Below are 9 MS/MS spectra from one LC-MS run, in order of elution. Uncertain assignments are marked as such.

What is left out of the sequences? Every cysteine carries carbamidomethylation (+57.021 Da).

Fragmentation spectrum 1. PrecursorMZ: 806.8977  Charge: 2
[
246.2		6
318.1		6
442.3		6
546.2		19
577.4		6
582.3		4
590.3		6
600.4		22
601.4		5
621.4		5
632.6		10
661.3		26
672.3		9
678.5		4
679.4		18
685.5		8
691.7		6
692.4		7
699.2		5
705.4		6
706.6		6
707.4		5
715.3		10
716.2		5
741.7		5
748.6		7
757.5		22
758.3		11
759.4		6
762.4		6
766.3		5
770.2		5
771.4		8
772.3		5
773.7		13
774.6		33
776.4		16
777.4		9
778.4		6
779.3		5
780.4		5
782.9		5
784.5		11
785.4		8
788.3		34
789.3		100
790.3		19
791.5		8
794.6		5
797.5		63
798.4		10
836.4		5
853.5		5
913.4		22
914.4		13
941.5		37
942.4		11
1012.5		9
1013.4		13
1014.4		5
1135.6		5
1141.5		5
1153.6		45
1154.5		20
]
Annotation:
  582.3 b5-H2O+
  590.3 y5+
  600.4 b5+
  601.4 b5+ isotope
  685.5 y12++
  699.2 b6+
  705.4 y6+
  776.4 y7+
  777.4 y7+ isotope
  797.5 precursor-H2O++
  836.4 b7+
  913.4 y8+
  914.4 y8+ isotope
  1012.5 y9+
  1141.5 y10+
First choice: ELVEEVHADNAVMR picked at isotope +1 0.99
Chemical formula: C67H110N20O24S | Neutral mass: 1611.781 Da (M+1 peak) | Stretches of unproven order: E1-L2, V3-E4, N10-R14

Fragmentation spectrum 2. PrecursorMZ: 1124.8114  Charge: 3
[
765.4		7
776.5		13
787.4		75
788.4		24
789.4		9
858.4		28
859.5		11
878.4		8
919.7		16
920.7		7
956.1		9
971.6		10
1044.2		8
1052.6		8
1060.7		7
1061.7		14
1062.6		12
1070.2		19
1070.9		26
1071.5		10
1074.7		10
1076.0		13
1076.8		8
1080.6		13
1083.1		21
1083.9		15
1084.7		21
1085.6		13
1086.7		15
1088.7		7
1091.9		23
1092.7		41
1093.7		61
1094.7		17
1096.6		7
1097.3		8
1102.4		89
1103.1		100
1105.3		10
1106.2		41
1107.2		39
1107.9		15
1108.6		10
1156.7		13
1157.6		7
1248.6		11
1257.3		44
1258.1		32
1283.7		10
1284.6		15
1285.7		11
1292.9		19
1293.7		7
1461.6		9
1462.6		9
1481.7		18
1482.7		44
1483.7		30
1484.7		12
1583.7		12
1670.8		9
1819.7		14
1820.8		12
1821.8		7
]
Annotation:
  776.5 y14++
  787.4 y6+
  788.4 y6+ isotope
  858.4 y7+
  859.5 y7+ isotope
  971.6 y8+
  1108.6 b22++
  1156.7 y10+
  1157.6 y10+ isotope
  1248.6 b25-H2O++
  1257.3 b25++
  1284.6 y11+
  1285.7 y11+ isotope
  1292.9 b26++
  1461.6 b29-H2O++
First choice: LN[Deamidated]GEGEGGDEQDMEGGDEPAVQGQLAPEEQER picked at isotope +1 0.50; or LNGEGEGGDEQDMEGGDEPAVQGQLAPEEQER picked at isotope +2 0.30; or anything else 0.20
Neutral mass: 3371.412 Da (M+1 peak)

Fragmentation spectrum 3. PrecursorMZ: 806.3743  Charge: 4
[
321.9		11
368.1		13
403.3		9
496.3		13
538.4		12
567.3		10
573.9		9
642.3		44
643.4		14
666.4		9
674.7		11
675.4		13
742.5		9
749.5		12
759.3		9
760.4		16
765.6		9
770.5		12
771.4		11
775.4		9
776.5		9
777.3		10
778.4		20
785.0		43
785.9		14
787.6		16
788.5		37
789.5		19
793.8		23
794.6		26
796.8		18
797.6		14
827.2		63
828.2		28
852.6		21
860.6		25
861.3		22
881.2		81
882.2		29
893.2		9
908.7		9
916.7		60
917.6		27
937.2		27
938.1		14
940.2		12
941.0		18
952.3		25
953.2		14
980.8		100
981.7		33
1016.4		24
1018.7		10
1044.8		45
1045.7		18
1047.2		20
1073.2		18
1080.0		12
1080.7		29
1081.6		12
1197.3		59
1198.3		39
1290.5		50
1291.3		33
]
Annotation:
  321.9 y8++
  403.3 y5+
  642.3 y8+
  643.4 y8+ isotope
  674.7 b11++
  765.6 b19+++
  778.4 y15++
  785.0 b13++
  827.2 y16++
  860.6 b21+++
  908.7 y17++
  916.7 b23+++
  937.2 y18++
  940.2 b24+++
  1016.4 b28+++ or b17-H2O++
  1018.7 y19++
  1047.2 y20++
  1197.3 b20++
  1290.5 b21++
First choice: NNYRPEPEQGYGYPPMRDEVWPAAGGGGR picked at isotope +2 0.85; or anything else 0.15
Chemical formula: C141H202N42O44S | Neutral mass: 3221.468 Da (M+2 peak) | Stretches of unproven order: N1-Q9, P15-E19, P22-A23, G25-R29

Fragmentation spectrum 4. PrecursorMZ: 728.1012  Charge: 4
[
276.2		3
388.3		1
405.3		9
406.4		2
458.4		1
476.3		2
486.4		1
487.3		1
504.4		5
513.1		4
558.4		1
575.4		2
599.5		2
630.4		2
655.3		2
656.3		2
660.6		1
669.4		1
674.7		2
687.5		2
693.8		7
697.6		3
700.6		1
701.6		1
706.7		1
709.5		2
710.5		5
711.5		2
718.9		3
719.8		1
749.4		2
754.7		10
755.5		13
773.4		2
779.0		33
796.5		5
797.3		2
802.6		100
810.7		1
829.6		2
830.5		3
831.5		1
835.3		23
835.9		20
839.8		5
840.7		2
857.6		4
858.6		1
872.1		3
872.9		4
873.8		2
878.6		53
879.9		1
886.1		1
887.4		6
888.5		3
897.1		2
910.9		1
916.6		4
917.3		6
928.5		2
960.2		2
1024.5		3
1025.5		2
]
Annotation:
  276.2 b2+
  405.3 b3+
  406.4 b3+ isotope
  476.3 a4+
  504.4 b4+
  513.1 y9++
  697.6 y13++
  754.7 y14++
  755.5 y6-H2O+
  835.3 y24+++
  839.8 y16++
  878.6 y25+++
  887.4 y8+
  888.5 y8+ isotope
  1024.5 y9+
  1025.5 y9+ isotope
First choice: CDEVAAALREDGINANALHGGLNQNER picked at isotope +2 0.98
Chemical formula: C117H191N41O44S | Neutral mass: 2908.376 Da (M+2 peak) | Stretches of unproven order: C1-D2, A5-D11, G12-I13, A15-L18, G20-R27

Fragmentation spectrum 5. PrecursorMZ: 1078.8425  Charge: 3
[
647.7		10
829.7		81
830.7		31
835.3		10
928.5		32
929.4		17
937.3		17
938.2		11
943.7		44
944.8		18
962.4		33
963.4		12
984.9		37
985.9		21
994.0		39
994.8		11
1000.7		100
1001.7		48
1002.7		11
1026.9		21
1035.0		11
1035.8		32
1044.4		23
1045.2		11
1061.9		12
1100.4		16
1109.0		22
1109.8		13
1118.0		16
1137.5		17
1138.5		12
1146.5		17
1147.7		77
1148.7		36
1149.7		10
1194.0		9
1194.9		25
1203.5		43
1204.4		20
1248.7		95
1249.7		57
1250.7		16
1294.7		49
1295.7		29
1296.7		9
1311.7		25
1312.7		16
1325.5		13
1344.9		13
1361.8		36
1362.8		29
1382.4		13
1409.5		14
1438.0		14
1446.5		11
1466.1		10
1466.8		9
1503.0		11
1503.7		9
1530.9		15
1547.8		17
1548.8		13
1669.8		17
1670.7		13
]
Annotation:
  829.7 y6+
  830.7 y6+ isotope
  943.7 y7+
  944.8 y7+ isotope
  962.4 y15++
  994.0 b16++
  1000.7 y8+
  1001.7 y8+ isotope
  1035.8 b17-H2O++
  1147.7 y9+
  1148.7 y9+ isotope
  1194.9 b20-H2O++
  1203.5 b20++
  1248.7 y10+
  1249.7 y10+ isotope
  1294.7 b11-H2O+
  1295.7 b11-H2O+ isotope
  1325.5 y21++
  1361.8 y11+
  1362.8 y11+ isotope
  1438.0 y23-H2O++
  1530.9 b25++ or y12-NH3+
  1547.8 y12+
  1548.8 y12+ isotope
First choice: QTIQN[Deamidated]GFQHEQPDYWLTFGNPWEIER 0.70; or QTIQNGFQHEQ[Deamidated]PDYWLTFGNPWEIER 0.05; or QTIQNGFQ[Deamidated]HEQPDYWLTFGNPWEIER 0.05; or anything else 0.20
Neutral mass: 3233.506 Da

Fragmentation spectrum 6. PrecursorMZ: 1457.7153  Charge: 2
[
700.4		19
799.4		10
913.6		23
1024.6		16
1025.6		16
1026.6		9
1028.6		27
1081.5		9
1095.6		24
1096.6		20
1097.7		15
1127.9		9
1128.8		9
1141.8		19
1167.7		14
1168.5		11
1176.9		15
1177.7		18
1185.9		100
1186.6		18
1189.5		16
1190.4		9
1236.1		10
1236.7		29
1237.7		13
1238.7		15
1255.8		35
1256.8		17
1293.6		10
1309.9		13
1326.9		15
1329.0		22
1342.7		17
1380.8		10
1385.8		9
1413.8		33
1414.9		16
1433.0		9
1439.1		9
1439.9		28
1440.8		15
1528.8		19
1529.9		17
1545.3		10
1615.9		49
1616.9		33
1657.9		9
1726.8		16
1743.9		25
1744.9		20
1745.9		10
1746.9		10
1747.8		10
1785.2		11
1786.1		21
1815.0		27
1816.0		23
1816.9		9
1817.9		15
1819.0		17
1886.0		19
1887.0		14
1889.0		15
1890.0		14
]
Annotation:
  700.4 y6+
  799.4 y7+ or y15-H2O++
  913.6 y8+
  1028.6 y9+
  1081.5 b10-H2O+
  1141.8 y10+
  1185.9 y22++
  1236.1 y23++
  1238.7 y11-NH3+
  1255.8 y11+
  1256.8 y11+ isotope
  1326.9 y12+
  1385.8 b13+
  1413.8 y13+
  1414.9 y13+ isotope
  1528.8 y14+
  1529.9 y14+ isotope
  1615.9 y15+
  1616.9 y15+ isotope
  1743.9 y16+
  1744.9 y16+ isotope
  1815.0 y17+
  1816.0 y17+ isotope
  1886.0 y18+
  1887.0 y18+ isotope
First choice: EAELTPLCNAAQSDSANLDNVAELLVR picked at isotope +1 0.98
Chemical formula: C121H201N35O46S | Neutral mass: 2913.416 Da (M+1 peak) | Stretches of unproven order: E1-L4, P6-N9, N20-V21, A22-R27

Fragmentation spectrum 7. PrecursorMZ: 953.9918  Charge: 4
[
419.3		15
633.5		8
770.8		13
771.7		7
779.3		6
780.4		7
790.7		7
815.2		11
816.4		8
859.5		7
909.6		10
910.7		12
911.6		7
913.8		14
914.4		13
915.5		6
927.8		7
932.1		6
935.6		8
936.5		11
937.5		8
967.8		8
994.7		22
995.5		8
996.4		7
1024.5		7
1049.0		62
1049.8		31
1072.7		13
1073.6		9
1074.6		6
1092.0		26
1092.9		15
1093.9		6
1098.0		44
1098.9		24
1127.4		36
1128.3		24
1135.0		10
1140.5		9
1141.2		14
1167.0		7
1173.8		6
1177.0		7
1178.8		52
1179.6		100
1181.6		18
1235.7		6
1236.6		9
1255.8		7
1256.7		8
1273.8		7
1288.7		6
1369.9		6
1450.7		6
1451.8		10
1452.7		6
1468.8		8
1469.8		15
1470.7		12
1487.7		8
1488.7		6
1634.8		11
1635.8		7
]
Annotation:
  770.8 y7+
  771.7 y7+ isotope
  790.7 y14++
  859.5 y22+++
  913.8 y23+++
  967.8 y17++
  994.7 y25+++
  1024.5 y18++
  1049.0 y26+++
  1072.7 b8+
  1073.6 b8+ isotope
  1098.0 y27+++
  1127.4 y10+
  1128.3 y10+ isotope
  1140.5 y28+++
  1178.8 y29+++
  1235.7 b9+
  1256.7 y11+
  1451.8 a11+
First choice: YLDQFYELYEDFHILQLPLLEEEVRGPEALK picked at isotope +3 0.95
Chemical formula: C179H265N39O53 | Neutral mass: 3811.938 Da (M+3 peak) | Stretches of unproven order: Y1-L2, E7-L8, E10-H13, L15-L17, P18-L20, E22-V24, R25-K31

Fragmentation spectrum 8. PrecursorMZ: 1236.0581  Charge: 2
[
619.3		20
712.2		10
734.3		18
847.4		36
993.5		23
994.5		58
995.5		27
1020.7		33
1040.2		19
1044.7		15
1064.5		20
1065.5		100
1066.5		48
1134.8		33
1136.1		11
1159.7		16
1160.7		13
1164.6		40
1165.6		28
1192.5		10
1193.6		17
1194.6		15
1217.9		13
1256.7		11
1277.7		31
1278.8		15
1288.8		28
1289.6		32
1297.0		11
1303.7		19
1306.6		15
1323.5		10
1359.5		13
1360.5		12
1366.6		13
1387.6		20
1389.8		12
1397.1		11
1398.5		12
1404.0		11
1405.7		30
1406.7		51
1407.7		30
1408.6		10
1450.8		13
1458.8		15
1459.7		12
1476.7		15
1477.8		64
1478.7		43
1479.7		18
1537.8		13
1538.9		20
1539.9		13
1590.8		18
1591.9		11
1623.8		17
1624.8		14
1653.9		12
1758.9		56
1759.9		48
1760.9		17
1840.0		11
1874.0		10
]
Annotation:
  619.3 y7+
  712.2 b6+
  734.3 y8+
  847.4 y9+
  993.5 b9+
  994.5 y10+
  995.5 y10+ isotope
  1064.5 b10+
  1065.5 y11+
  1066.5 y11+ isotope
  1164.6 y12+
  1165.6 y12+ isotope
  1193.6 b11+
  1194.6 b11+ isotope
  1277.7 y13+
  1278.8 y13+ isotope
  1306.6 b12+
  1387.6 b13-H2O+
  1405.7 b13+
  1406.7 y14+
  1407.7 y14+ isotope
  1458.8 b14-H2O+
  1476.7 b14+
  1477.8 y15+
  1478.7 y15+ isotope
  1590.8 y16+
  1591.9 y16+ isotope
  1623.8 b15+
  1624.8 b15+ isotope
  1758.9 y18+
  1759.9 y18+ isotope
  1874.0 y19+
First choice: SYCADDPALAELVAFLDGGEGGDK picked at isotope +1 0.99
Chemical formula: C106H160N26O40S | Neutral mass: 2470.102 Da (M+1 peak) | Stretches of unproven order: S1-D5, P7-A8, G18-K24

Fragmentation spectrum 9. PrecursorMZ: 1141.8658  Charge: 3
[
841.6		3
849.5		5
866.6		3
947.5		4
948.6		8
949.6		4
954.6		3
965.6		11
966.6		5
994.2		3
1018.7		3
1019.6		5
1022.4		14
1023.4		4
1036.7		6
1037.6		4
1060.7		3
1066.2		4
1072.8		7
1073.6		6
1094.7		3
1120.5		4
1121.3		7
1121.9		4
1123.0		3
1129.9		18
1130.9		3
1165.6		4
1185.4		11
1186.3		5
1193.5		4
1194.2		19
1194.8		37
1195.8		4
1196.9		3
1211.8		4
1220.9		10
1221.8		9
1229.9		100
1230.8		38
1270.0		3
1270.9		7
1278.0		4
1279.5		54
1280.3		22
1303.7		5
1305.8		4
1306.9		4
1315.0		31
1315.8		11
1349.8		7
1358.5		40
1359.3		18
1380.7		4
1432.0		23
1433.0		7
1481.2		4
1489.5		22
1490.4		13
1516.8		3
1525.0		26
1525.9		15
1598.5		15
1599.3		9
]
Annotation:
  866.6 b8+
  947.5 b9-H2O+
  954.6 y8+
  965.6 b9+
  966.6 b9+ isotope
  1022.4 y18++
  1036.7 b10+
  1037.6 b10+ isotope
  1129.9 y20++
  1165.6 b11+
  1194.8 y21++
  1229.9 y22++
  1279.5 y23++
  1303.7 y11+
  1315.0 y24++
  1358.5 y25++
  1432.0 y26++
  1489.5 y27++
  1525.0 y28++
  1598.5 y29++
First choice: NLFADFSAVAEN[Deamidated]TGTYTAMDYADIMEHLVGR 0.65; or NLFADFSAVAENTGTYTAMDYADIMEHLVGR picked at isotope +1 0.25
Neutral mass: 3422.576 Da

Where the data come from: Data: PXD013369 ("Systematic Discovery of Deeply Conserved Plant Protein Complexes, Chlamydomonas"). The sample analysed here came from Chlamydomonas reinhardtii. Sample conditions: run type: fraction series; material: whole cells; fraction: 50. The digestion used trypsin. MS2 fragmentation method: CID. Fragments were measured at unit resolution, so match them within 0.5 m/z.